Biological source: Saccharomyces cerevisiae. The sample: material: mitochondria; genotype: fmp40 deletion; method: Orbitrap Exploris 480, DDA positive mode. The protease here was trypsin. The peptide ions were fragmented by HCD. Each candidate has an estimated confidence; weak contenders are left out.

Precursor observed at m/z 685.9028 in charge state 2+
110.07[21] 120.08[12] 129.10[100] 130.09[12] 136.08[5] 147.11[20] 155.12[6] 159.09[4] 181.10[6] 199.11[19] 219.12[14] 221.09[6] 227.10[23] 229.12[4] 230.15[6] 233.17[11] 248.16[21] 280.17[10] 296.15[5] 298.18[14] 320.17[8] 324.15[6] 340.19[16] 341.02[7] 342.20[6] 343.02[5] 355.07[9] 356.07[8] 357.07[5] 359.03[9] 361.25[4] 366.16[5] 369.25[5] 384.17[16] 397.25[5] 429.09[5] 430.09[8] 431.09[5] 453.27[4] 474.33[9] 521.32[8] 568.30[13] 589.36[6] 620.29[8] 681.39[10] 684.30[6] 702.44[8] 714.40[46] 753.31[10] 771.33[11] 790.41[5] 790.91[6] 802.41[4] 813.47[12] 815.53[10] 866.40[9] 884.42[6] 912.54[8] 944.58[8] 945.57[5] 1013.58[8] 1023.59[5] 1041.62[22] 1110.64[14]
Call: LFPTVVPIMTPR (high)
Mods: none; Precursor error: +8.7 ppm; Backbone bonds with an ion: 5 of 11; Protein match: ATP-dependent RNA helicase MRH4, mitochondrial (MRH4, P53166); Species: Saccharomyces cerevisiae; Precursor neutral mass: 1369.791 Da
Peak labels:
  714.40 y6
  813.47 y7
  912.54 y8
  1013.58 y9
  1110.64 y10
  233.17 a2
  120.08 immonium F
Probable second peptide in the scan: M(ox)VHWNSIKPEIIDLLTK/3 at m/z 685.05, with y1 147.11, y2 248.16, y3 361.25, b3 384.17, y5 589.36, b5 684.30, y6 702.44, b6 771.33, y7 815.53, b7 884.42, y9 1041.62